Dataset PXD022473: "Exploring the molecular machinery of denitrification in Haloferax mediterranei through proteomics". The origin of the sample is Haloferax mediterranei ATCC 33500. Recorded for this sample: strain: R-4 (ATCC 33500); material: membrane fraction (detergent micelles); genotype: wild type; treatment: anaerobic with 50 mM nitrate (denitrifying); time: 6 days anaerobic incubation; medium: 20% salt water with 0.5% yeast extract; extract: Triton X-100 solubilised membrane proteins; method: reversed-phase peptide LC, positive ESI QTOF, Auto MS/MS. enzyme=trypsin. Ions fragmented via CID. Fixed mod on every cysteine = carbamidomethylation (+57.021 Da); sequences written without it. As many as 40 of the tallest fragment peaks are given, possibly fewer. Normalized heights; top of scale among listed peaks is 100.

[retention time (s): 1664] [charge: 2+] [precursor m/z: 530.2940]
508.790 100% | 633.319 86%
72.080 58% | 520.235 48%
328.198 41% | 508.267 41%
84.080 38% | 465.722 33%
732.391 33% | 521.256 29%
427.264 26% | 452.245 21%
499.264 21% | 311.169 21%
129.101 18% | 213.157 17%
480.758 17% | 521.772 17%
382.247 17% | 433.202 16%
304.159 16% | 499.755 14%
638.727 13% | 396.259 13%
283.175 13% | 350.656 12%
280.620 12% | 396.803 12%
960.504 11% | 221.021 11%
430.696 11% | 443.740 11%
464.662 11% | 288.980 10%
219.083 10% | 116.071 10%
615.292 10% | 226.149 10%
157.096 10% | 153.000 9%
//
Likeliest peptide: VGK(carb)VLSEER (fairly high)
Mods: carbamylation on K3 | Molecular formula: C44H78N14O16 | Precursor mass error: +1.3 ppm | Explained intensity: 50% | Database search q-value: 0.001 | Protein's organism: Haloferax mediterranei | Observed mass: 1058.573 Da | Stretches of unproven order: E8-R9
Peak labels: {"304.159": "y2+ +ER", "433.202": "y3+ +E", "520.235": "y4+ +S", "633.319": "y5+ +L", "732.391": "y6+ +V", "452.245": "y7++ +K(carb)", "960.504": "y8+ +G", "480.758": "y8++", "157.096": "b2+ +VG", "328.198": "b3+ +K(carb)", "427.264": "b4+ +V", "443.740": "y7-NH3++", "311.169": "b3-NH3+", "129.101": "a2+", "521.772": "parent-NH3++", "213.157": "int(VL)", "72.080": "imm V"}